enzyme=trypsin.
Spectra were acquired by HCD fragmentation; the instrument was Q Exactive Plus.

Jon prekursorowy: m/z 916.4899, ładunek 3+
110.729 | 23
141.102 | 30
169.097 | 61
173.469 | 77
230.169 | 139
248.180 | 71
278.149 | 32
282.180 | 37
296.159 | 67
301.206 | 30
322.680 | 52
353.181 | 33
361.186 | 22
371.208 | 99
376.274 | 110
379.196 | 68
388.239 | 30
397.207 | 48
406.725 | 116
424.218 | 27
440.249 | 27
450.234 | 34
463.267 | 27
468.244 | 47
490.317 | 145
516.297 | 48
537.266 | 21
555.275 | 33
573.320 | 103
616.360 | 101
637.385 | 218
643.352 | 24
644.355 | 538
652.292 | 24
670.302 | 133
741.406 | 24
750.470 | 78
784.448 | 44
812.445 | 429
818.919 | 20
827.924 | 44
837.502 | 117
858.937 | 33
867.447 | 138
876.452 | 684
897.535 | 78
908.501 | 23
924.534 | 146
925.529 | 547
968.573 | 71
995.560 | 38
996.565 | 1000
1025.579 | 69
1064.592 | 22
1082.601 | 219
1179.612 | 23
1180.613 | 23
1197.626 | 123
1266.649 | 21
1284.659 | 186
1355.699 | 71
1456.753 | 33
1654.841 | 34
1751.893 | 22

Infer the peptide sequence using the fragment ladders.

The 3+ precursor at m/z 916.4899 corresponds to a neutral mass of 2746.448 Da.

Take water plus a proton (19.018) as the start and read the y series from the C-terminus:
y1 376.274: +357.256 = K(+229.16)
y2 490.317: +114.043 = N
y3 637.385: +147.068 = F
y4 750.470: +113.085 = L/I
y5 837.502: +87.032 = S
y6 924.534: +87.032 = S
y7 1025.579: +101.045 = T
y8 1082.601: +57.022 = G
y9 1197.626: +115.025 = perhaps D
y10 1284.659: +87.033 = S
y11 1355.699: +71.040 = A
y12 1456.753: +101.054 = T
y14 1654.841: +198.088 = maybe P + T; order not shown
y15 1751.893: +97.052 = P
Spacing between the final y ion and MH+: 995.56 = residues left unassigned

From the N-terminus, the b series, with one proton (1.007) as its origin:
b1 301.206: +300.199 = A with the terminal +229.16
b2 388.239: +87.033 = S
b3 516.297: +128.058 = Q
b4 573.320: +57.023 = G
b5 644.355: +71.035 = A
b6 741.406: +97.051 = P
b7 812.445: +71.039 = A
b8 925.529: +113.084 = L/I
b9 996.565: +71.036 = A

What the steps support is [TMT6plex]-ASQGAPALAP{198.088}TAS{115.025}GTSSLFNK[TMT6plex]; they leave the rest open. I and L are not distinguished.

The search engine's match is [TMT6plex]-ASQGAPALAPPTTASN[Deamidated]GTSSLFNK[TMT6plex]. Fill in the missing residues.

PT weighs 198.100, for the gap of 198.088.
N[Deamidated] weighs 115.027, for the gap of 115.025.
The whole peptide comes to 2746.454 Da, against 2746.448 measured.

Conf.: very strong, 99%
Peak annotations:
- 141.102: int. AP-CO
- 169.097: int. AP
- 230.169: whole tag
- 278.149: int. PPT-H2O
- 282.180: int. PAL
- 296.159: int. PPT
- 301.206: b1
- 376.274: y1
- 388.239: b2
- 397.207: int. PPTT
- 468.244: int. PPTTA
- 490.317: y2
- 516.297: b3
- 555.275: int. PPTTAS
- 573.320: b4
- 616.360: a5
- 637.385: y3
- 644.355: b5
- 741.406: b6
- 750.470: y4
- 784.448: a7
- 812.445: b7
- 818.919: y14-H2O^2
- 827.924: y14^2
- 837.502: y5
- 867.447: y15-H2O^2
- 876.452: y15^2
- 897.535: a8
- 908.501: b8-NH3
- 924.534: y6
- 925.529: b8
- 968.573: a9
- 996.565: b9
- 1025.579: y7
- 1064.592: y8-H2O
- 1082.601: y8
- 1179.612: y9-H2O
- 1180.613: y22^2
- 1197.626: y9
- 1266.649: y10-H2O
- 1284.659: y10
- 1355.699: y11
- 1456.753: y12
- 1654.841: y14
- 1751.893: y15